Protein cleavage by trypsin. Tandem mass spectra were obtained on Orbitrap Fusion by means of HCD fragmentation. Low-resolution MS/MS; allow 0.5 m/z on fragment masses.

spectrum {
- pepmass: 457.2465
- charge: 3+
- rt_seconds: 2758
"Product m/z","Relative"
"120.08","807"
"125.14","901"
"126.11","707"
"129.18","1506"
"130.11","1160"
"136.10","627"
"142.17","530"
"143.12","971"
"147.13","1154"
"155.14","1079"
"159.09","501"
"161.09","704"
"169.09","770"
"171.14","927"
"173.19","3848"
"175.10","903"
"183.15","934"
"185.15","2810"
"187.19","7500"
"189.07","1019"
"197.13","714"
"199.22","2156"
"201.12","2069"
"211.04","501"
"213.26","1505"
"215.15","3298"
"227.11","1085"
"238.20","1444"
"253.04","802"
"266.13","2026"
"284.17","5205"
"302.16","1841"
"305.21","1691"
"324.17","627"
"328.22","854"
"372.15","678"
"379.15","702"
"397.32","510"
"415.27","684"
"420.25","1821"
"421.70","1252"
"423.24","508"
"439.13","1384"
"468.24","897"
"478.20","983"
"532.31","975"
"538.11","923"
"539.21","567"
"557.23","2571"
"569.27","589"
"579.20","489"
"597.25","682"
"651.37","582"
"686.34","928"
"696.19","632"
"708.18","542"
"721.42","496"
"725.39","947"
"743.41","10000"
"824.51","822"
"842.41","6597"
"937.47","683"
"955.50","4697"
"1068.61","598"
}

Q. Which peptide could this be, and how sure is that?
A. LSTILVGEHDGTK - 99%

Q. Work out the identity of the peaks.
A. 147.13 -> y1, 305.21 -> y3, 420.25 -> y4, 557.23 -> y5, 686.34 -> y6, 743.41 -> y7, 372.15 -> y7(2+), 842.41 -> y8, 421.70 -> y8(2+), 955.50 -> y9, 478.20 -> y9(2+), 1068.61 -> y10, 201.12 -> b2, 302.16 -> b3, 415.27 -> b4, 129.18 -> y1-H2O, 937.47 -> y9-H2O, 183.15 -> b2-H2O, 284.17 -> b3-H2O, 397.32 -> b4-H2O, 173.19 -> a2

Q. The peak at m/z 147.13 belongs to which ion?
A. At m/z 147.13: y1, corresponding to the last residue (K), charge 1+.

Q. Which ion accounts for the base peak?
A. You are looking at y7 at m/z 743.41, which corresponds to the last 7 residues (GEHDGTK), charge 1+.

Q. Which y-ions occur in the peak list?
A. y1, y3, y4, y5, y6, y7, y8, y9 and y10.